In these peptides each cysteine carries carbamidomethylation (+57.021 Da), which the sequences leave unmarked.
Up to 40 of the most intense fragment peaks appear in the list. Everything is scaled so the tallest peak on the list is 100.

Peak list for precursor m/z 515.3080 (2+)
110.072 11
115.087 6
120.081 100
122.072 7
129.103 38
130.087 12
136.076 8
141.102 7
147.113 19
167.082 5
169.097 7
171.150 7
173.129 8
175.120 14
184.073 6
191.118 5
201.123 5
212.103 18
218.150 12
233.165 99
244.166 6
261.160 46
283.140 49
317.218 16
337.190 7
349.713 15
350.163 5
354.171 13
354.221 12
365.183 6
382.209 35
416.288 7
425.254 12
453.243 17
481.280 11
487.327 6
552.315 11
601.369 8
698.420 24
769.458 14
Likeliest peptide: IFAPNAVVAK
ID confidence: confident, 99%
Modifications: none | Molecular formula: C49H80N12O12 | Mass error: -0.4 ppm | Share of listed intensity explained: 79% | Backbone bonds with an ion: 8 of 9 | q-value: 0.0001 | Protein match: 60S ribosomal protein L20 (NCU08389, V5IQT8) | Neutral mass: 1028.601 Da
Identified fragments:
120.081 → immonium F
129.103 → y1-H2O
130.087 → y1-NH3
141.102 → internal AP-CO
147.113 → y1
169.097 → internal AP
201.123 → y2-NH3
212.103 → internal PN
218.150 → y2
233.165 → a2
244.166 → y5²⁺
261.160 → b2
283.140 → internal APN
317.218 → y3
349.713 → y7²⁺
382.209 → internal PNAV
416.288 → y4
481.280 → internal PNAVV
487.327 → y5
552.315 → internal PNAVVA
601.369 → y6
698.420 → y7
769.458 → y8

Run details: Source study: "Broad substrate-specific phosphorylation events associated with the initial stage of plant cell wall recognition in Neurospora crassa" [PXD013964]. Material from Neurospora crassa was analysed. Sample details: strain: FGSC 2489; genotype: wild type; medium: Vogel's salts, pre-grown on 2% sucrose; treatment: cellobiose; dose: 0.5%; time: 2 minute; extract: IMAC phosphopeptide enrichment. The peptides come from proteins digested with trypsin. Source instrument: Q Exactive.